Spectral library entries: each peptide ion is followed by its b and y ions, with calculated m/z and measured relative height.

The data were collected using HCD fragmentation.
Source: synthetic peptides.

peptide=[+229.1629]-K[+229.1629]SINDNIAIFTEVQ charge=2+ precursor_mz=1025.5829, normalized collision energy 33
• 147.076 : 9 <y1>
• 246.145 : 11 <y2>
• 476.235 : 2 <y4>
• 587.428 : 4 <b1>
• 622.374 : 36 <b7²⁺>
• 657.893 : 100 <b8²⁺>
• 674.460 : 1 <b2>
• 714.435 : 56 <b9²⁺>
• 787.544 : 2 <b3>
• 787.969 : 15 <b10²⁺>
• 838.493 : 6 <b11²⁺>
• 901.587 : 1 <b4>
• 903.014 : 7 <b12²⁺>
• 952.548 : 2 <b13²⁺>
• 1016.614 : 6 <b5>
• 1130.657 : 4 <b6>
• 1243.741 : 4 <b7>
• 1314.778 : 7 <b8>
• 1427.862 : 4 <b9>
• 1574.931 : 1 <b10>

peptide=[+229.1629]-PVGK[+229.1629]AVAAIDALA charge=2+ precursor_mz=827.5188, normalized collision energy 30
• 203.139 : 2 <y2>
• 426.291 : 3 <b2>
• 505.842 : 9 <b6²⁺>
• 541.360 : 11 <b7²⁺>
• 576.879 : 25 <b8²⁺>
• 633.421 : 28 <b9²⁺>
• 690.934 : 89 <b10²⁺>
• 726.453 : 100 <b11²⁺>
• 782.995 : 68 <b12²⁺>
• 840.571 : 1 <b4>
• 1010.676 : 2 <b6>
• 1081.713 : 2 <b7>
• 1152.750 : 2 <b8>
• 1228.746 : 1 <y11>
• 1265.835 : 1 <b9>

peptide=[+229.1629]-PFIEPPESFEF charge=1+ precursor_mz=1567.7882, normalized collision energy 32
• 474.291 : 33 <b2>
• 587.375 : 42 <b3>
• 716.418 : 100 <b4>
• 755.325 : 5 <y6>
• 813.471 : 14 <b5>
• 852.377 : 74 <y7>
• 1039.566 : 8 <b7>
• 1126.598 : 5 <b8>
• 1273.667 : 3 <b9>
• 1402.709 : 8 <b10>

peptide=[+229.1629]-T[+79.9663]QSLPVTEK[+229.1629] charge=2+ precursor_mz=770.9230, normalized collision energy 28
• 376.276 : 27 <y1>
• 411.184 : 40 <b1>
• 458.289 : 1 <y6²⁺>
• 505.318 : 9 <y2>
• 539.243 : 8 <b2>
• 606.366 : 19 <y3>
• 626.275 : 7 <b3>
• 705.434 : 3 <y4>
• 739.359 : 29 <b4>
• 802.487 : 100 <y5>
• 915.571 : 16 <y6>
• 935.480 : 6 <b6>
• 1002.603 : 13 <y7>
• 1130.662 : 20 <y8>
• 1165.570 : 3 <b8>

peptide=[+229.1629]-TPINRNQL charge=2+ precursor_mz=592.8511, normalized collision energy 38
• 132.102 : 2 <y1>
• 260.160 : 3 <y2>
• 331.218 : 100 <b1>
• 374.203 : 3 <y3>
• 406.253 : 21 <b5²⁺>
• 427.746 : 3 <y7²⁺>
• 428.271 : 2 <b2>
• 463.274 : 13 <b6²⁺>
• 527.304 : 17 <b7²⁺>
• 530.305 : 4 <y4>
• 541.355 : 32 <b3>
• 644.347 : 8 <y5>
• 655.398 : 16 <b4>
• 757.432 : 4 <y6>
• 811.499 : 2 <b5>
• 854.484 : 81 <y7>
• 925.542 : 1 <b6>

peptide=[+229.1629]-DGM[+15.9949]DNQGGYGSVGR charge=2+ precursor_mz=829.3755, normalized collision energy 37
• 175.119 : 29 <y1>
• 232.140 : 14 <y2>
• 331.209 : 7 <y3>
• 345.197 : 71 <b1>
• 402.219 : 21 <b2>
• 475.262 : 14 <y5>
• 664.281 : 14 <b4>
• 695.347 : 7 <y7>
• 752.369 : 29 <y8>
• 880.427 : 14 <y9>
• 994.470 : 100 <y10>
• 1020.425 : 7 <b8>
• 1109.497 : 21 <y11>

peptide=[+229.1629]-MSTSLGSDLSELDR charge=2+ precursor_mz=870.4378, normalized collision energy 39
• 175.119 : 100 <y1>
• 290.146 : 6 <y2>
• 361.211 : 37 <b1>
• 403.230 : 25 <y3>
• 448.243 : 21 <b2>
• 532.273 : 5 <y4>
• 549.290 : 17 <b3>
• 619.305 : 8 <y5>
• 636.322 : 40 <b4>
• 732.389 : 80 <y6>
• 749.406 : 20 <b5>
• 806.428 : 15 <b6>
• 934.448 : 5 <y8>
• 991.469 : 16 <y9>
• 1008.487 : 55 <b8>
• 1104.553 : 8 <y10>
• 1121.571 : 10 <b9>
• 1191.585 : 13 <y11>
• 1208.603 : 5 <b10>
• 1292.633 : 11 <y12>
• 1337.646 : 9 <b11>
• 1379.665 : 21 <y13>
• 1565.757 : 11 <b13>

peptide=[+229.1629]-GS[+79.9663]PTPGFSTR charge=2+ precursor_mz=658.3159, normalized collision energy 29
• 175.119 : 19 <y1>
• 276.167 : 4 <y2>
• 287.192 : 6 <b1>
• 363.199 : 4 <y3>
• 454.190 : 51 <b2>
• 567.289 : 2 <y5>
• 652.290 : 4 <b4>
• 664.341 : 36 <y6>
• 862.442 : 100 <y8>
• 953.433 : 4 <b7>

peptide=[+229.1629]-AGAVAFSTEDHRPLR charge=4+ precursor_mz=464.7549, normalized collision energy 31
• 120.081 : 52 <imm. F>
• 175.119 : 14 <y1>
• 271.182 : 1 <y4²⁺>
• 301.207 : 3 <b1>
• 339.712 : 100 <y5²⁺>
• 341.849 : 2 <y8³⁺>
• 358.229 : 8 <b2>
• 370.860 : 2 <y9³⁺>
• 385.256 : 13 <y3>
• 397.225 : 6 <y6²⁺>
• 419.883 : 2 <y10³⁺>
• 429.266 : 86 <b3>
• 461.746 : 8 <y7²⁺>
• 512.270 : 27 <y8²⁺>
• 528.334 : 83 <b4>
• 555.786 : 89 <y9²⁺>
• 561.300 : 1 <b14³⁺>
• 599.371 : 59 <b5>
• 629.320 : 61 <y10²⁺>
• 664.839 : 36 <y11²⁺>
• 678.416 : 5 <y5>
• 746.440 : 4 <b6>

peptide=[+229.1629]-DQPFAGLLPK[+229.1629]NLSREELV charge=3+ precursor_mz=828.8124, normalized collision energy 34
• 118.086 : 2 <y1>
• 231.170 : 8 <y2>
• 345.197 : 100 <b1>
• 473.256 : 82 <b2>
• 570.308 : 8 <b3>
• 645.357 : 3 <y5>
• 707.417 : 74 <y10²⁺>
• 717.377 : 19 <b4>
• 732.389 : 9 <y6>
• 763.461 : 14 <b10²⁺>
• 763.959 : 26 <y11²⁺>
• 788.414 : 20 <b5>
• 820.482 : 18 <b11²⁺>
• 845.435 : 69 <b6>
• 849.012 : 13 <y13²⁺>
• 877.024 : 7 <b12²⁺>
• 884.530 : 10 <y14²⁺>
• 920.540 : 5 <b13²⁺>
• 958.064 : 8 <y15²⁺>
• 958.520 : 48 <b7>
• 959.516 : 31 <y8>
• 1006.591 : 37 <y16²⁺>
• 1063.112 : 8 <b15²⁺>
• 1070.620 : 12 <y17²⁺>
• 1071.604 : 33 <b8>
• 1413.826 : 38 <y10>
• 1526.910 : 7 <y11>
• 1697.016 : 5 <y13>

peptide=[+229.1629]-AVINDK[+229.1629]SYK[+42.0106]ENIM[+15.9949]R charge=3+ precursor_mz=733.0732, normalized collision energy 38
• 175.119 : 87 <y1>
• 301.207 : 100 <b1>
• 322.154 : 2 <y2>
• 400.276 : 93 <b2>
• 513.360 : 33 <b3>
• 549.281 : 4 <y4>
• 550.347 : 21 <b6²⁺>
• 593.863 : 21 <b7²⁺>
• 627.403 : 13 <b4>
• 675.395 : 27 <b8²⁺>
• 728.395 : 18 <y9²⁺>
• 742.430 : 63 <b5>
• 760.448 : 23 <b9²⁺>
• 824.969 : 24 <b10²⁺>
• 881.991 : 30 <b11²⁺>
• 938.533 : 7 <b12²⁺>
• 1012.050 : 3 <b13²⁺>